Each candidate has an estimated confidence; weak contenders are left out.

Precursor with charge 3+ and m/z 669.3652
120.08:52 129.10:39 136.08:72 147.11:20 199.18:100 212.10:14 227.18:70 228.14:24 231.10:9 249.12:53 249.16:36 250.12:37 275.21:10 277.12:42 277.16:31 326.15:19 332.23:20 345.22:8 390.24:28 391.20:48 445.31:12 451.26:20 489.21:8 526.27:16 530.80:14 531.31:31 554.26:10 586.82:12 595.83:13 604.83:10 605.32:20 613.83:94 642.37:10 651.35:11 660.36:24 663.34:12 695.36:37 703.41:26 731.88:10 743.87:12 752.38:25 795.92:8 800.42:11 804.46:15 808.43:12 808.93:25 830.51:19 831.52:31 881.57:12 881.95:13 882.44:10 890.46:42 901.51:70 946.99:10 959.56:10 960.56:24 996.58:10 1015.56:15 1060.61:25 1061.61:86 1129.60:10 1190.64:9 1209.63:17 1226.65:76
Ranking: {"ILYLNYPNNPTGAQATKK": "tentative, 50%", "IIYLNYPNNPTGAQATKK": "tentative, 50%"}
I/L variants: identical fragment masses.
Precursor neutral mass: 2005.074 Da
Peak assignments (first sequence):
199.18,a2
613.83,y12++
1226.65,y12
136.08,immonium Y
901.51,y9
227.18,b2
391.20,internal YLN
890.46,y16++
129.10,y1-H2O
695.36,y13++
249.16,internal LY-CO
277.16,internal LY
390.24,b3
703.41,y7
752.38,y14++
808.93,y15++
228.14,internal LN
605.32,y12-NH3++
451.26,y9++
147.11,y1
326.15,internal PNN
1209.63,y12-NH3
526.27,internal PTGAQA
1015.56,y10
804.46,y8
212.10,internal PN
743.87,y14-NH3++
604.83,y12-H2O++
1129.60,y11
554.26,internal YLNY
275.21,y2
489.21,internal NYPN

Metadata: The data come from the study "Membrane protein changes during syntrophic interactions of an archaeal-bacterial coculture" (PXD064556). Species in the dataset: Nitratidesulfovibrio vulgaris str. Hildenborough and Methanococcus maripaludis S2. Experimental condition: treatment: monoculture; material: whole cells; medium: CCMA medium, anaerobic, 37 °C; time: stationary phase. Proteolysis: trypsin. How were the spectra acquired? On Orbitrap Exploris 480, using HCD.